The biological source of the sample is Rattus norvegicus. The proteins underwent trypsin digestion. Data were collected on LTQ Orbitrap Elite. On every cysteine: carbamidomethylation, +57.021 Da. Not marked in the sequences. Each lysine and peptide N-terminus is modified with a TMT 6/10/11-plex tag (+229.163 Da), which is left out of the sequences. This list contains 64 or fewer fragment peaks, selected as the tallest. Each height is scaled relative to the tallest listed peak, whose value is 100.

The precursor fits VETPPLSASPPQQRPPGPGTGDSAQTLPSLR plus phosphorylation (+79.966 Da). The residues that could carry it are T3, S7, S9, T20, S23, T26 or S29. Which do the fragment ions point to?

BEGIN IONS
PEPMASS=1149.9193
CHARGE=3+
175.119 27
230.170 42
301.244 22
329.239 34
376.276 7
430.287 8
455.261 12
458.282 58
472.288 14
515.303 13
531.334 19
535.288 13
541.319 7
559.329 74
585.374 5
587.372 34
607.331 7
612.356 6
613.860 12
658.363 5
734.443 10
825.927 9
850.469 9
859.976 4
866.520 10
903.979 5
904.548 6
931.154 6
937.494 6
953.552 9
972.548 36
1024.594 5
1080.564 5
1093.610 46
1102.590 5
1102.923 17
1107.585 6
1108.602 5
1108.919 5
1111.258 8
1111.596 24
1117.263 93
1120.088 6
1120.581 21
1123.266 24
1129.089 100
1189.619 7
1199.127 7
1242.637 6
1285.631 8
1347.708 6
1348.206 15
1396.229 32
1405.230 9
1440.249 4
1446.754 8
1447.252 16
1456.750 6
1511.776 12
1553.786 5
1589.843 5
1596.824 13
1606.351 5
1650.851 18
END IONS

ion(s): b7 at 953.552 and b8 at 1024.594 | fits: S9 | does not fit: S7. Compatible with b3 at 559.329, b6 at 866.520 and b7 at 953.552: S9. Not compatible: T3. For y17(2+) at 825.927, y22(2+) at 1129.089 and y17 at 1650.851, S9 gives a match and placement on T20 gives none. The site is S9, that is, VETPPLSAS[Phospho]PPQQRPPGPGTGDSAQTLPSLR.

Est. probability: 99%
Annotation:
- y22(2+), 1129.089
- p-98(3+), 1117.263
- b3, 559.329
- b2, 458.282
- b9-98, 1093.610
- cleaved tag, 230.170
- y9, 972.548
- b1, 329.239
- y28-98(2+), 1396.229
- y1, 175.119
- a1, 301.244
- y22-17(2+), 1120.581
- a3, 531.334
- y17, 1650.851
- y29-98(2+) iso1, 1447.252
- y27-98(2+) iso1, 1348.206
- y4, 472.288
- y10-18(2+), 535.288
- y4-17, 455.261
- b6, 866.520
- b14-98(2+), 850.469
- b7, 953.552
- y17(2+), 825.927
- y13-17, 1285.631
- y29-98(2+), 1446.754
- a2, 430.287
- int PPQQR, 607.331
- b3-18, 541.319
- y24-98(2+), 1199.127
- b22-98(2+), 1189.619
- y27-98(2+), 1347.708
- y22-18(2+), 1120.088
- y15, 1456.750
- y25-98(2+), 1242.637
- y5, 585.374
- y21(2+), 1080.564
- b8, 1024.594
- y16, 1553.786
- y18(2+), 903.979